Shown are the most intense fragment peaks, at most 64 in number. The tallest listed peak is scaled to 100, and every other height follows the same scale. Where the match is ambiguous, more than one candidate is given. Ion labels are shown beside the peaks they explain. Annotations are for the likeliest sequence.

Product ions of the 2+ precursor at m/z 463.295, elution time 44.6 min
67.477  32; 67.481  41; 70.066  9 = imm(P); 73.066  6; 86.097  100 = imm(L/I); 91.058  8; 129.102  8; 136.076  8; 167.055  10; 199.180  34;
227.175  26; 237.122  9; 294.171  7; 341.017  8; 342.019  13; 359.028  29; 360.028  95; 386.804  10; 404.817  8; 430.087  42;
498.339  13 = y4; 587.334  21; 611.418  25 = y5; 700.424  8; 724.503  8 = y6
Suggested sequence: NSLILLPR
Probability: 0.90
Mods: none; Explained intensity: 27%; Bond coverage: 3 of 7; Precursor neutral mass: 924.575 Da; Residues whose order the peaks leave open: N1-S2, L5-R8

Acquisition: The biological source of the sample is Saccharomyces cerevisiae. Recorded for this sample: strain: BY4741; material: cells; genotype: MAK3-protein A tagged; treatment: bait Mak3p (NatC); extract: IgG affinity purification of translating ribosomes (sel-TRAP). Protease for the digest: trypsin. Instrument used: Q Exactive. Fragmentation used: HCD.